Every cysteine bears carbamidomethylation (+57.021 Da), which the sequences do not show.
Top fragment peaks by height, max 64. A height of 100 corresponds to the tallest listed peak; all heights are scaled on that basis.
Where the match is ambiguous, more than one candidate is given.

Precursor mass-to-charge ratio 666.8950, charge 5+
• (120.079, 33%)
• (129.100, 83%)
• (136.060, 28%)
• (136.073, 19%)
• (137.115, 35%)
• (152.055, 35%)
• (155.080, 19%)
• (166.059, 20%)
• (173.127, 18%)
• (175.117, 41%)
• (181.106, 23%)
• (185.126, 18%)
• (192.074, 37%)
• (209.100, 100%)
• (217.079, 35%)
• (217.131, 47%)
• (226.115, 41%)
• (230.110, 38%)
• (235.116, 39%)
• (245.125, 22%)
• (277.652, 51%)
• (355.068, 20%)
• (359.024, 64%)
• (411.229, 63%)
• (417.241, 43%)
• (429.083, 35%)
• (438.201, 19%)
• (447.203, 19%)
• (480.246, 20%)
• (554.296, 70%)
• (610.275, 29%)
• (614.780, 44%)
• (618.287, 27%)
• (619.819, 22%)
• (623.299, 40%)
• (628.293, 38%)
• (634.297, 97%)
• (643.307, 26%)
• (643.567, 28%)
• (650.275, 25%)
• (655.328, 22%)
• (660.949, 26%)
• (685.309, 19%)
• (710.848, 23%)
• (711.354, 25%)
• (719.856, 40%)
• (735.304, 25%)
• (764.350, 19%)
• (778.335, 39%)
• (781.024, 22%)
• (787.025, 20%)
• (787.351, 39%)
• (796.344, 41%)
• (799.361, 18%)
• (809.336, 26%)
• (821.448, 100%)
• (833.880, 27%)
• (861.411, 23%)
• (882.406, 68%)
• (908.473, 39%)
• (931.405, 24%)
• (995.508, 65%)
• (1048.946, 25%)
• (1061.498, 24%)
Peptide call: not identified
Neutral mass: 3329.439 Da

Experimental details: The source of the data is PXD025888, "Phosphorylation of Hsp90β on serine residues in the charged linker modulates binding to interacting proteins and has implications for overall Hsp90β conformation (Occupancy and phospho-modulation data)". The sample material stems from Homo sapiens. Instrument for these spectra: Orbitrap Fusion.